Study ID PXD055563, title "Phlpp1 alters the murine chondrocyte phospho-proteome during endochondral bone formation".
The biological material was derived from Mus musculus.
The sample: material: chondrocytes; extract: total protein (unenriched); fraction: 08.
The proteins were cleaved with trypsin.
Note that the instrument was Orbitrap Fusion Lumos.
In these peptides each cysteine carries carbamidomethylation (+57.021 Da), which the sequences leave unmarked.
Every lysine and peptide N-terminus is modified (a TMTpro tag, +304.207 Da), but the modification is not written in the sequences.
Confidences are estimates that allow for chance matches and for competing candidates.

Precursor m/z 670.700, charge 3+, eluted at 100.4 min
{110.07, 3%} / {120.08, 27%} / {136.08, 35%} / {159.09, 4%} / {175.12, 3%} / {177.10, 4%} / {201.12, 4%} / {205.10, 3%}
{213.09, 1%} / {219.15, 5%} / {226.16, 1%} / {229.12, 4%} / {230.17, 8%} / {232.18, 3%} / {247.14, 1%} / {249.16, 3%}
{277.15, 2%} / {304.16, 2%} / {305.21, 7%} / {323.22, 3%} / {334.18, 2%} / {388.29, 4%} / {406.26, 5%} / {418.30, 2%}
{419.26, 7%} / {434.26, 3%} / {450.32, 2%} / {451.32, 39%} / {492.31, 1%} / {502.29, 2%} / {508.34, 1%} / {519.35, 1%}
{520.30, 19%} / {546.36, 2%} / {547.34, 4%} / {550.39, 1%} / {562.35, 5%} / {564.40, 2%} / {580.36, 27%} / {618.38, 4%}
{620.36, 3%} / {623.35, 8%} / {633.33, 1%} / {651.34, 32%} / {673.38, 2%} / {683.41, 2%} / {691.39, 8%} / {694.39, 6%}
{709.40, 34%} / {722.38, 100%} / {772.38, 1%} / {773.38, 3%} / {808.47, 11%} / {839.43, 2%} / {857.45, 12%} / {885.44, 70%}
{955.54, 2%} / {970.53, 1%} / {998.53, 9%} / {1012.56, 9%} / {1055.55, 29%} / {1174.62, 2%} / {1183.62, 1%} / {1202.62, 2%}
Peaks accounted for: 120.08 [imm F] | 136.08 [imm Y] | 177.10 [internal GF-CO] | 201.12 [internal VE-CO] | 205.10 [internal GF] | 219.15 [internal FV-CO] | 226.16 [y1++] | 229.12 [internal VE] | 247.14 [internal FV] | 249.16 [internal YI-CO] | 277.15 [internal YI] | 304.16 [internal GFV] | 305.21 [whole tag] | 334.18 [internal YIG] | 419.26 [b1+] | 451.32 [y1+] | 492.31 [a2+] | 502.29 [b2-H2O+] | 520.30 [b2+] | 562.35 [y2-H2O+] | 580.36 [y2+] | 623.35 [a3+] | 633.33 [b3-H2O+] | 651.34 [b3+] | 691.39 [y3-H2O+] | 694.39 [a4+] | 709.40 [y3+] | 722.38 [b4+] | 808.47 [y4+] | 857.45 [a5+] | 885.44 [b5+] | 955.54 [y5+] | 970.53 [a6+] | 998.53 [b6+] | 1012.56 [y6+] | 1055.55 [b7+] | 1174.62 [a8+] | 1202.62 [b8+]
Peptide matches:
  NTMAYIGFVEEK | 0.99
PTMs: only the fixed ones; Intensity explained: 89%; Bond coverage: 11 of 11; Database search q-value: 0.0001; From protein: PDZ and LIM domain protein 5 (Pdlim5, Q8CI51); Location: 446-457; Precursor neutral mass: 2009.078 Da; Order taken from the database: none